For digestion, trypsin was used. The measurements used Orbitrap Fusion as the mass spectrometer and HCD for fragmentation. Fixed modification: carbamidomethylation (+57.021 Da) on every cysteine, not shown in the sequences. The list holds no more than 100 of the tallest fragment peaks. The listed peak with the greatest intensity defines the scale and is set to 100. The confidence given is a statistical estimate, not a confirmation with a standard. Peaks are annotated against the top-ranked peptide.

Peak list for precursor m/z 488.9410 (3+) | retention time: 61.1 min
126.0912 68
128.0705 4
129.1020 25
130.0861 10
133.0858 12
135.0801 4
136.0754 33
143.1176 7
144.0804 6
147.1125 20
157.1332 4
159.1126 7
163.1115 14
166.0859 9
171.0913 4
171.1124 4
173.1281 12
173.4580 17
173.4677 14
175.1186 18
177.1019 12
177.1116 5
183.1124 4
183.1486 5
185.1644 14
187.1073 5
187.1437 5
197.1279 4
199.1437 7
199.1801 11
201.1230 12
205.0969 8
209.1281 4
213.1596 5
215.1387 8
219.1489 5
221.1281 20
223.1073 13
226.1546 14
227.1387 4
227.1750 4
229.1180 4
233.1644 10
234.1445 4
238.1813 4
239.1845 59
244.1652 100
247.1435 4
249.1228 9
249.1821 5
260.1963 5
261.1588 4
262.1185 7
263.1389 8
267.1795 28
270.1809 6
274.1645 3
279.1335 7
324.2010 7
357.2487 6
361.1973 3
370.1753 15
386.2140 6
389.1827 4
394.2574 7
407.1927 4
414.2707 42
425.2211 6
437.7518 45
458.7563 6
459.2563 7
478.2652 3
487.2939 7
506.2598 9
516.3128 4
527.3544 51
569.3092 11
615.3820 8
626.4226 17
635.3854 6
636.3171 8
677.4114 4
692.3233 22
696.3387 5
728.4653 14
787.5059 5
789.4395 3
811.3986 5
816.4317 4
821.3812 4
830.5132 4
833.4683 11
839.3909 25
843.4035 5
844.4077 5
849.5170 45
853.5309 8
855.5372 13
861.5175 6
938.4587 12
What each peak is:
m/z 147.1125: y1
m/z 244.1652: y2
m/z 357.2487: y3
m/z 414.2707: y4
m/z 527.3544: y5
m/z 626.4226: y6
m/z 830.5132: y8
m/z 407.1927: b3
m/z 506.2598: b4
m/z 692.3233: b6
m/z 839.3909: b7
m/z 938.4587: b8
m/z 129.1020: y1-H2O
m/z 130.0861: y1-NH3
m/z 226.1546: y2-H2O
m/z 227.1387: y2-NH3
m/z 389.1827: b3-H2O
m/z 821.3812: b7-H2O
m/z 478.2652: a4
m/z 811.3986: a7
m/z 270.1809: int(VLG)
m/z 136.0754: immonium Y
Possible peptides:
1. KYDVEGFVLGLPK [99%]
Formula: C70H109N15O19 | Error: -0.8 ppm | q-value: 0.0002